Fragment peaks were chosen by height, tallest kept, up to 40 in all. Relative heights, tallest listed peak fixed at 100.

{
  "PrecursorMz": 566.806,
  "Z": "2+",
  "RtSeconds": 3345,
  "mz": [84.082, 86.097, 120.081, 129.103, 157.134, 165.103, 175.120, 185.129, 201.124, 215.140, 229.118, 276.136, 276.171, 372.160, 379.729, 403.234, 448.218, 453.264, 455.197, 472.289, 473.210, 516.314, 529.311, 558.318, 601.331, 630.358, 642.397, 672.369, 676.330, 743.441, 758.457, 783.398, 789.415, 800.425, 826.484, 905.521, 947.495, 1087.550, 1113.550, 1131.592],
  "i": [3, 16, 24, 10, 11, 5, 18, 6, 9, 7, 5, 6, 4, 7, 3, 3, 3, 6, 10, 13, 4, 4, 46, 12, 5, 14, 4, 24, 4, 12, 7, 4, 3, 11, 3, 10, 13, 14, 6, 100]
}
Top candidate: ELM[+15.9949]TLPGVTR
Confidence: confident, 98%
Modifications: oxidation on M3
Formula: C48H85N13O16S
Theoretical neutral mass: 1131.5958 Da
Matched intensity: 26%
Cleavages seen: 5 of 9
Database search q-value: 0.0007
Protein match: Endonuclease/exonuclease/phosphatase family domain-containing protein 1 (EEPD1, Q7L9B9)
Residues: 49-58
Taxon: Homo sapiens
Order taken from the database: E1-M3, P6-V8
Peak annotations: y5 (529.311), y1 (175.120), immonium L/I (86.097), y7 (743.441), b3-18 (372.160), a2 (215.140), y2 (276.171), b4-18 (473.210), y6 (642.397), y8-64 (826.484)

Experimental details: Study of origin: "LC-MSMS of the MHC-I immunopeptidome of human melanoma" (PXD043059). The origin of the sample is Homo sapiens. The sample: extract: MHC class I immunoprecipitated peptides. Digestion protocol: none (no protease). The experiment used orbitrap as its mass spectrometer.